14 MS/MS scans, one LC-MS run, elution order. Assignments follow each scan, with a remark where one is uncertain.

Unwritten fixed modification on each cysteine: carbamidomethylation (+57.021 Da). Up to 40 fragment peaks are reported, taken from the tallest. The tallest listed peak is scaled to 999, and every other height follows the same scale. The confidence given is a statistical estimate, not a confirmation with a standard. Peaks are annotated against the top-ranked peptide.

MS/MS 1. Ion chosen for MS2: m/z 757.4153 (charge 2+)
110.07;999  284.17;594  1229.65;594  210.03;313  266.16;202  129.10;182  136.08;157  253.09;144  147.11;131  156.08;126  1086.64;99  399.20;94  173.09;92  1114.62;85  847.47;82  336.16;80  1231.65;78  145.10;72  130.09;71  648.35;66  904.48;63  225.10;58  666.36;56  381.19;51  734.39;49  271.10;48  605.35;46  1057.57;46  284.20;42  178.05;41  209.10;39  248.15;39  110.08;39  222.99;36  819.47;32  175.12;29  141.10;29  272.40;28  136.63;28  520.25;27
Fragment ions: {"imm. H": 110.07, "y(1)-18": 129.10, "y(1)-17": 130.09, "imm. Y": 136.08, "a(2)": 145.10, "y(1)": 147.11, "b(2)": 173.09, "int(DH-28)": 225.10, "int(DH)": 253.09, "y(2)-18": 266.16, "y(2)": 284.17, "b(3)": 336.16, "y(3)-18": 381.19, "y(3)": 399.20, "b(5)": 605.35, "y(6)-18": 648.35, "y(6)": 666.36, "b(6)": 734.39, "a(7)": 819.47, "b(7)": 847.47, "b(8)": 904.48, "a(10)": 1086.64, "b(10)": 1114.62, "b(11)": 1229.65}
Peptide: TAYLREIGPIDHK picked at isotope +1
Certainty: 0.99
Modified residues: none
Bonds covered: 9 of 12
Stretches of unproven order: T1-A2, L4-R5, P9-I10

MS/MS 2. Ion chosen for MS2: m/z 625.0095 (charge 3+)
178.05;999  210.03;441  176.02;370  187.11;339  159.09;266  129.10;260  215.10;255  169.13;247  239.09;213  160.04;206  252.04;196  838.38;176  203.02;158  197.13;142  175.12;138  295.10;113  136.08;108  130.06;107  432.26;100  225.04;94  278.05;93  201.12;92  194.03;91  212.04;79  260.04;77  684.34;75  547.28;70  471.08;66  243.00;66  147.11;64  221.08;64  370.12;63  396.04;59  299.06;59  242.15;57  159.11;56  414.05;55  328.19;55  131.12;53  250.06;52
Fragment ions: {"y(1)": 175.12, "a(2)": 187.11, "b(2)": 215.10, "b(3)": 328.19, "y(4)": 432.26, "y(5)": 547.28, "y(6)": 684.34}
Peptide: DVLQSLKGPLHHDGVTR picked at isotope +1
Certainty: 0.90
Modified residues: none
Bonds covered: 6 of 16
Stretches of unproven order: D1-V2, Q4-H11, G14-T16

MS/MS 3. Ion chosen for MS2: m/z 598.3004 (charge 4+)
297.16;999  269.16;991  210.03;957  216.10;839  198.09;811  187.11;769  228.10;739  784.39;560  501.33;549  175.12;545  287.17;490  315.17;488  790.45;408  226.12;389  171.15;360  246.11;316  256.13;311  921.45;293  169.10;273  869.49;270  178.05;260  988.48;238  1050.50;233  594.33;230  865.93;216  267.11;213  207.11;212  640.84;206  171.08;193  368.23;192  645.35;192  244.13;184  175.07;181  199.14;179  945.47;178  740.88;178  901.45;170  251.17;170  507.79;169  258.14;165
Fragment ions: {"int(SV-18)": 169.10, "int(VV-28)": 171.15, "int(SS)": 175.07, "y(1)": 175.12, "int(SV)": 187.11, "b(3)-18": 198.09, "int(VV)": 199.14, "b(3)": 216.10, "int(GSV-18)": 226.12, "int(SSA-18)": 228.10, "int(GSV)": 244.13, "int(SSA)": 246.11, "y(4)(2+)": 251.17, "int(EH)": 267.11, "a(4)": 287.17, "b(4)-18": 297.16, "b(4)": 315.17, "y(4)": 501.33, "y(9)(2+)": 507.79, "y(11)(2+)": 640.84, "y(13)(2+)": 740.88, "y(14)(2+)": 784.39, "y(15)(2+)": 865.93, "y(16)(2+)": 901.45, "y(18)(2+)": 988.48}
Peptide: AGSVVSSAYSAEHEPLTSDGLRR picked at isotope +1
Certainty: 0.99
Modified residues: none
Bonds covered: 11 of 22
Stretches of unproven order: A1-S3, A11-E12, H13-E14, P15-D19, G20-R22

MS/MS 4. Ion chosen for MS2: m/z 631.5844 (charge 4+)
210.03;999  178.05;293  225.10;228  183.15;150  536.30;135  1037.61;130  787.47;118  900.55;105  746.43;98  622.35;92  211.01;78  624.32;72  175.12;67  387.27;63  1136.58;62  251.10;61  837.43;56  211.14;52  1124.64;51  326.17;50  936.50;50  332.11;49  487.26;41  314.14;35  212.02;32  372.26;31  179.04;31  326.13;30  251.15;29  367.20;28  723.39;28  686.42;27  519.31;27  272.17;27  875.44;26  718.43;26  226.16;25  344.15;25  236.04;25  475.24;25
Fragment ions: {"y(1)": 175.12, "y(2)": 272.17, "y(4)": 487.26, "b(5)": 536.30, "y(5)": 624.32, "a(7)": 718.43, "y(6)": 723.39, "b(7)": 746.43, "y(7)": 837.43, "y(8)": 936.50, "y(10)": 1136.58}
Peptide: KNGHVPLPIDTDVAEVNVHTNPR picked at isotope +1
Certainty: 0.90
Modified residues: none
Bonds covered: 10 of 22
Stretches of unproven order: K1-V5, P6-L7, P8-V13, A14-E15, T20-N21

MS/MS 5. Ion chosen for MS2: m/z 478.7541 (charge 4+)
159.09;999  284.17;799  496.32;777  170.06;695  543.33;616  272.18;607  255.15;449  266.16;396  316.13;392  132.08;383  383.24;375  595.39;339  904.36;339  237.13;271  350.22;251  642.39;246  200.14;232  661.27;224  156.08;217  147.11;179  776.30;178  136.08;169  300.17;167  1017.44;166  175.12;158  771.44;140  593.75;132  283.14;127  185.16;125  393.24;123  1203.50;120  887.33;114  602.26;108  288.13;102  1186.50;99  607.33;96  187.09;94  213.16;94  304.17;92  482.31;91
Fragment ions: {"y(1)": 147.11, "imm. W": 159.09, "int(IV-28)": 185.16, "int(IV)": 213.16, "int(VH)": 237.13, "y(2)-18": 266.16, "a(2)": 272.18, "y(2)": 284.17, "b(2)": 300.17, "int(LVH)": 350.22, "y(3)": 383.24, "y(4)": 496.32, "b(9)-17(2+)": 593.75, "y(5)": 595.39, "b(9)(2+)": 602.26, "b(9)-17": 1186.50}
Peptide: WLQDCRQTDIVLVHK picked at isotope +1
Certainty: 0.99
Modified residues: only the fixed ones
Bonds covered: 7 of 14
Stretches of unproven order: W1-L2, Q3-D9

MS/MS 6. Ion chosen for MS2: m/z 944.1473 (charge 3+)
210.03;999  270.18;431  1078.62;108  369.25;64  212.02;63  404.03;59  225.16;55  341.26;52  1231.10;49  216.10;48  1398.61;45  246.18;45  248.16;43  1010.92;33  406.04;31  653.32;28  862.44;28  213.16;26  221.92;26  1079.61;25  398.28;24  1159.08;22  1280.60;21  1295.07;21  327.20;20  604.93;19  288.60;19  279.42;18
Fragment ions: {"y(2)": 246.18, "b(3)": 270.18, "a(4)": 341.26, "b(4)": 369.25, "y(24)(2+)": 1231.10}
Peptide: GVLVGSGGEAGDRVPLSSDVDETTREVK picked at isotope +1
Certainty: 0.60

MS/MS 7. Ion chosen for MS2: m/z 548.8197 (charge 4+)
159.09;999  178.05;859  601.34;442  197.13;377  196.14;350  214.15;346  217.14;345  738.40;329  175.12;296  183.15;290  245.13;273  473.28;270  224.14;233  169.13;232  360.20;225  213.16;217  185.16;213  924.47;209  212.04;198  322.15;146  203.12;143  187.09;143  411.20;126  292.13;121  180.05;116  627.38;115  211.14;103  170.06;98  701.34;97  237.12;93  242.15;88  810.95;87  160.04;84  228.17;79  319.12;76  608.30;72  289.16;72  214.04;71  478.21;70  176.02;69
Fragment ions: {"y(1)": 175.12, "b(2)-17": 211.14, "b(2)": 228.17, "y(5)": 627.38, "y(15)(2+)": 810.95}
Peptide: KVLMVGGPHFTAIGRPLLER picked at isotope +1
Certainty: 0.60

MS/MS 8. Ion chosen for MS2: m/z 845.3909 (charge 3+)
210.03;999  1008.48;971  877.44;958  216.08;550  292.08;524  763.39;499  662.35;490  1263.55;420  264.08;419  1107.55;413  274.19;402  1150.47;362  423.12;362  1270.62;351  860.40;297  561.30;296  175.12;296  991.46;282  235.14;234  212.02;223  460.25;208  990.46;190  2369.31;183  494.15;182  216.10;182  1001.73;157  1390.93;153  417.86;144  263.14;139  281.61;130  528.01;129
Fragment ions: {"y(1)": 175.12, "int(NT)": 216.10, "int(YV-28)": 235.14, "int(YV)": 263.14, "a(2)": 264.08, "y(2)": 274.19, "b(2)": 292.08, "b(3)": 423.12, "y(4)": 460.25, "b(4)": 494.15, "y(5)": 561.30, "y(6)": 662.35, "y(7)": 763.39, "y(8)-17": 860.40, "y(8)": 877.44, "y(9)-18": 990.46, "y(9)-17": 991.46, "y(9)": 1008.48, "y(10)": 1107.55, "b(10)": 1150.47, "b(11)": 1263.55, "y(11)": 1270.62}
Peptide: CMMALDKNEGIYVMNTTTGEVR picked at isotope +1
Certainty: 0.99
Modified residues: only the fixed ones
Bonds covered: 14 of 21
Stretches of unproven order: C1-M2, L5-G10, G19-E20

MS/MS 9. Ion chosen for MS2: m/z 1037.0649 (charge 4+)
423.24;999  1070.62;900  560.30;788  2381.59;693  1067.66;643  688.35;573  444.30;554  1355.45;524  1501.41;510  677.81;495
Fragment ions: {"b(4)": 423.24, "y(3)": 444.30, "b(5)": 560.30, "b(6)": 688.35, "b(9)": 1070.62}
Peptide: TALHHQLLRPAVTEEAAGDAAAGAPVVALEDPRLQELRR picked at isotope +3
Certainty: 0.60

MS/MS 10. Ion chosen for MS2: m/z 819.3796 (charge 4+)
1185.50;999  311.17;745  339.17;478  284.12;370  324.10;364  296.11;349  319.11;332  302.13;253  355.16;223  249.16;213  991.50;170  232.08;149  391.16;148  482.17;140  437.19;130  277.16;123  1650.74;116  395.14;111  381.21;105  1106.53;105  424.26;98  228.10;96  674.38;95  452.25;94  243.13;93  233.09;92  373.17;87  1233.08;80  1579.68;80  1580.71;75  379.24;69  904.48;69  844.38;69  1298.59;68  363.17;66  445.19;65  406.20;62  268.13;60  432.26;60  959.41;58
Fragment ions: {"b(3)-18": 284.12, "b(3)": 302.13, "int(SAC)": 319.11, "b(4)-18": 355.16, "b(4)": 373.17, "int(ACY)": 395.14, "int(YLE)": 406.20, "y(3)": 432.26, "int(CYL)": 437.19, "int(ESVE)": 445.19, "int(SACY)": 482.17, "y(5)": 674.38, "y(7)": 904.48, "y(8)": 991.50, "y(9)": 1106.53, "b(21)(2+)": 1185.50, "y(21)(2+)": 1233.08, "y(13)": 1579.68, "y(14)": 1650.74}
Peptide: DVSACYLESVEEIKAGCQQDSTELEREK picked at isotope +1
Certainty: 0.90
Modified residues: only the fixed ones
Bonds covered: 10 of 27
Stretches of unproven order: D1-S3, C5-L7, E8-K14, G16-Q19, T22-E23, L24-E25, R26-K28

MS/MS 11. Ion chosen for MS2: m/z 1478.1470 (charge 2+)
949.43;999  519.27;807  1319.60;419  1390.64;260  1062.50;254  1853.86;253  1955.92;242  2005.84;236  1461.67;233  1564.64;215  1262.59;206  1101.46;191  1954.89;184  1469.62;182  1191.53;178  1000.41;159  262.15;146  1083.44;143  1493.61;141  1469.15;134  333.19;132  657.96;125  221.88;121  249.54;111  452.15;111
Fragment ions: {"y(2)": 262.15, "y(3)": 333.19, "y(4)": 519.27, "y(8)": 949.43, "b(12)": 1000.41, "y(9)": 1062.50, "b(13)-18": 1083.44, "b(13)": 1101.46, "y(10)": 1191.53, "y(11)": 1262.59, "y(12)": 1319.60, "y(13)": 1390.64, "y(14)": 1461.67, "precursor-17(2+)": 1469.15, "b(16)": 1493.61, "b(17)": 1564.64, "y(17)": 1853.86, "y(18)": 1954.89, "b(22)": 2005.84}
Peptide: GGSSGNASSASHTMNFAAGAELPMSDWASR picked at isotope +1
Certainty: 0.90
Modified residues: none
Bonds covered: 12 of 29
Stretches of unproven order: G1-H12, M14-F16, P23-D26, S29-R30

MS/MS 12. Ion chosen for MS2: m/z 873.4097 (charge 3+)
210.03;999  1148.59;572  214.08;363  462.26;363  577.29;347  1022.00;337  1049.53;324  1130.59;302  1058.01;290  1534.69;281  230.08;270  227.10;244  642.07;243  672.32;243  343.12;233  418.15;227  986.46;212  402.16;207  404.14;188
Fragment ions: {"b(3)-18": 214.08, "int(GGD)": 230.08, "b(5)": 404.14, "y(3)": 462.26, "y(4)": 577.29, "y(8)": 1049.53, "y(9)-18": 1130.59, "y(9)": 1148.59}
Peptide: SSGGDTAAMQLTPHDVPFLDDMRR picked at isotope +1
Certainty: 0.45
Lower-ranked matches: SSGGDTAAMQ(deam)LTPHDVPFLDDMRR, probability 0.10
Deamidation and a 13C precursor both add about 1 Da.

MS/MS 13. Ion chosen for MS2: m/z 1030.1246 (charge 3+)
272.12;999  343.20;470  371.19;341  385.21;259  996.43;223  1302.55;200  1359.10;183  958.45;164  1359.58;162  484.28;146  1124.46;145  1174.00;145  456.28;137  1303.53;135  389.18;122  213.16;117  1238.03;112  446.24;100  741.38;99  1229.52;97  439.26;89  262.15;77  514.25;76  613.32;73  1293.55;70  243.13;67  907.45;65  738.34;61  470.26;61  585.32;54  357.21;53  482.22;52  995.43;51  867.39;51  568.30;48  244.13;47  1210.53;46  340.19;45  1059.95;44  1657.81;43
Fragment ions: {"int(VL)": 213.16, "int(LE)": 243.13, "a(3)": 244.13, "b(3)": 272.12, "a(4)": 343.20, "b(4)": 371.19, "int(GDVL)": 385.21, "y(4)": 446.24, "a(5)": 456.28, "int(VLEQ)": 470.26, "b(5)": 484.28, "a(6)": 585.32, "b(6)": 613.32, "y(6)": 738.34, "b(7)": 741.38, "y(7)": 867.39, "y(16)(2+)": 995.43, "y(8)": 996.43, "y(17)(2+)": 1059.95, "y(18)(2+)": 1124.46, "y(19)(2+)": 1174.00, "y(10)": 1210.53, "y(20)-17(2+)": 1229.52, "y(20)(2+)": 1238.03, "y(21)-18(2+)": 1293.55, "y(21)(2+)": 1302.55, "y(22)(2+)": 1359.10}
Peptide: VGDVLEQVEEYEESRDVDEEYEAAER picked at isotope +1
Certainty: 0.99
Modified residues: none
Bonds covered: 13 of 25
Stretches of unproven order: V1-D3, Y11-D16, V17-D18, Y21-E22, A23-R26

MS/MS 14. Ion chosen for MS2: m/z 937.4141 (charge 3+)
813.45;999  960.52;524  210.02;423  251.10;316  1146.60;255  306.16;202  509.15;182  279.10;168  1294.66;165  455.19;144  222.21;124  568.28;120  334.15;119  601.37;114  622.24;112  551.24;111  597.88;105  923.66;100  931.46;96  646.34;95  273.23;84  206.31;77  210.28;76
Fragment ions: {"a(2)": 251.10, "b(2)": 279.10, "int(FW-28)": 306.16, "int(FW)": 334.15, "int(PDNQ)": 455.19, "b(4)": 509.15, "int(PDNQI)": 568.28, "y(5)": 601.37, "b(5)": 622.24, "y(7)": 813.45, "y(8)": 960.52, "y(9)": 1146.60}
Peptide: DYDDLGNQFDCTAFWFPDNQIVK picked at isotope +2
Certainty: 0.85
Modified residues: only the fixed ones
Bonds covered: 7 of 22
Stretches of unproven order: D1-Y2, G6-F14, P17-D18, N19-K23

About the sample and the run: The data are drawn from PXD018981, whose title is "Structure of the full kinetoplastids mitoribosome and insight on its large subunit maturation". Species in the dataset: Leishmania tarentolae and Trypanosoma cruzi cruzi. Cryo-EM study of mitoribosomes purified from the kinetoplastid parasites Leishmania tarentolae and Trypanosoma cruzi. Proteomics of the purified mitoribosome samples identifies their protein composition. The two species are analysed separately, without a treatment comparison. The proteins were cleaved with trypsin. MS instrument: Q Exactive | fragmentation: HCD.